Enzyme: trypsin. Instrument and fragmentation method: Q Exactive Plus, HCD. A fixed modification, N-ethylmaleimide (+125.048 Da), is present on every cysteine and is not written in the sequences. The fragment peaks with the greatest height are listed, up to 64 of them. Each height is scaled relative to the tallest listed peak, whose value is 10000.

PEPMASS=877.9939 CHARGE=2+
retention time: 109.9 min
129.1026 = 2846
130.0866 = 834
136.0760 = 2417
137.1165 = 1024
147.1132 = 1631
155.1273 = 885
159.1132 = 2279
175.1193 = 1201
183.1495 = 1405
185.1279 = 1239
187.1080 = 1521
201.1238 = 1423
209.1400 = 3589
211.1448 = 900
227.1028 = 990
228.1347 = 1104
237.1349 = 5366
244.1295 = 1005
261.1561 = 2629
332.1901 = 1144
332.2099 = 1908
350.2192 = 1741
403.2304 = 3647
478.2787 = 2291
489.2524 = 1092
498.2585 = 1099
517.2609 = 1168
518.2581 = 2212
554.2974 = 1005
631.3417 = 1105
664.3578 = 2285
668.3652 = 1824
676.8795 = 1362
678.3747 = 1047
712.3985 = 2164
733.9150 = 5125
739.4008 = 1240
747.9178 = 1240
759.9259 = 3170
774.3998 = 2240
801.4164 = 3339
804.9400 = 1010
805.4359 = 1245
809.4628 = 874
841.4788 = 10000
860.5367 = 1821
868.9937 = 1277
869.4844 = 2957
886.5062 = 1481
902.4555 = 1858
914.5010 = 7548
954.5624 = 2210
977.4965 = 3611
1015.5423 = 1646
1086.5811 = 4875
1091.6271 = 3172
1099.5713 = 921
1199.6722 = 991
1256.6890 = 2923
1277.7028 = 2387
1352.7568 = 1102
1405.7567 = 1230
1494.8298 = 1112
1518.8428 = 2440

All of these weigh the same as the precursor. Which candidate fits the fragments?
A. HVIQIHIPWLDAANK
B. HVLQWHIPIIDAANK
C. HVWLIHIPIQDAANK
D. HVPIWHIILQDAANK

Answer: B, HVLQWHIPIIDAANK.

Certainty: very strong, 99%
Fragment ions:
m/z 841.4788: y8
m/z 914.5010: b7
m/z 237.1349: b2
m/z 403.2304: y4
m/z 209.1400: a2
m/z 801.4164: b6
m/z 1091.6271: y10
m/z 759.9259: y13(2+)
m/z 869.4844: precursor-NH3(2+)
m/z 129.1026: y1-H2O
m/z 261.1561: y2
m/z 1518.8428: y13
m/z 1277.7028: y11
m/z 478.2787: b4
m/z 664.3578: b5
m/z 518.2581: y5
m/z 954.5624: y9
m/z 712.3985: b12(2+)
m/z 332.2099: b3-H2O
m/z 668.3652: b11-NH3(2+)
m/z 350.2192: b3
m/z 147.1132: y1
m/z 886.5062: a7
m/z 183.1495: int IP-CO
m/z 676.8795: b11(2+)
m/z 805.4359: b14(2+)+i
m/z 739.4008: b13-NH3(2+)
m/z 747.9178: b13(2+)
m/z 1405.7567: y12
m/z 332.1901: y3
m/z 1494.8298: b13
m/z 631.3417: y6
m/z 1352.7568: b11
m/z 804.9400: b14(2+)
m/z 244.1295: y2-NH3
m/z 211.1448: int IP
m/z 809.4628: y14(2+)
m/z 130.0866: y1-NH3